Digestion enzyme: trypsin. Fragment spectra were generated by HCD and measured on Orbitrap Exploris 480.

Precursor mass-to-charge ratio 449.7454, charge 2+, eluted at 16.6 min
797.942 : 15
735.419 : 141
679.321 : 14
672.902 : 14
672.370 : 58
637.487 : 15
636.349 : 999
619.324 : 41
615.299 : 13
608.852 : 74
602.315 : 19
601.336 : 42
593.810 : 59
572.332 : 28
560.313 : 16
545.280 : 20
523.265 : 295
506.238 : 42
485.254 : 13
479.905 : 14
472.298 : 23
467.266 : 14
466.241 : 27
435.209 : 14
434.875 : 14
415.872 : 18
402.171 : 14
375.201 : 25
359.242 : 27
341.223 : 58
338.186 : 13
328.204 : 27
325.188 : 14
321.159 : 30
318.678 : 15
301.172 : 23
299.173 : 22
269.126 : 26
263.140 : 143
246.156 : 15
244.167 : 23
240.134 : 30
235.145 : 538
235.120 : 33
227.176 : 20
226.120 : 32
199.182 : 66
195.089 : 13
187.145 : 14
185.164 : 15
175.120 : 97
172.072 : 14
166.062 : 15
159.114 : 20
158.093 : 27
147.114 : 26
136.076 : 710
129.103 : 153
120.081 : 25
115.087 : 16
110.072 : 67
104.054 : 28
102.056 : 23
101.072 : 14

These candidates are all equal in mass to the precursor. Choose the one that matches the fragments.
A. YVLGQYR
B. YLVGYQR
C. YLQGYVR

Select A (YVLGQYR).

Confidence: 0.99
Peak identities: 636.349 = y5; 136.076 = imm Y; 235.145 = a2; 523.265 = y4; 263.140 = b2; 735.419 = y6; 175.120 = y1; 506.238 = y4-NH3; 619.324 = y5-NH3; 321.159 = y2-NH3; 466.241 = y3; 158.093 = y1-NH3; 299.173 = int LGQ; 318.678 = y5^2; 101.072 = imm Q; 338.186 = y2